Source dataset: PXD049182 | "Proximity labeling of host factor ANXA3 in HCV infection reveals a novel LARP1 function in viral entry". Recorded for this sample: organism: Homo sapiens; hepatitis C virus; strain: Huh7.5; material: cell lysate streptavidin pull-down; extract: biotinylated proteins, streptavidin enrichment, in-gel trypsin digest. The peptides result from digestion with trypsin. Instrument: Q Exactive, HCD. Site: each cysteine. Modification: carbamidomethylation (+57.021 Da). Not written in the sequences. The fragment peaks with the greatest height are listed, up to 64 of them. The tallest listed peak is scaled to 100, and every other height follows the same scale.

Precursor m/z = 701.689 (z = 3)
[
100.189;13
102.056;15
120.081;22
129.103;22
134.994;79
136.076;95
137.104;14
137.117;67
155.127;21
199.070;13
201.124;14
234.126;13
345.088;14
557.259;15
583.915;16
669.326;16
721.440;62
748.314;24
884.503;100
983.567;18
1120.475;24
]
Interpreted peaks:
y1 +K[+8.0142]: 155.127
y6: 721.440
y7 +Y: 884.503
y8 +V: 983.567
b6: 748.314
b10: 1120.475
y1-H2O: 137.117
imm E: 102.056
imm F: 120.081
imm Y: 136.076
Candidates: {"VPFCPM[+15.9949]VGSEVYSTEIK[+8.0142]K[+8.0142]": "90%"}
Chemical formula: C81[13C]12H147N17[15N]4O29S2; Calculated mass: 2102.0399 Da; Share of listed intensity explained: 66%; Protein: RuvB-like 1 (RUVBL1, Q9Y265)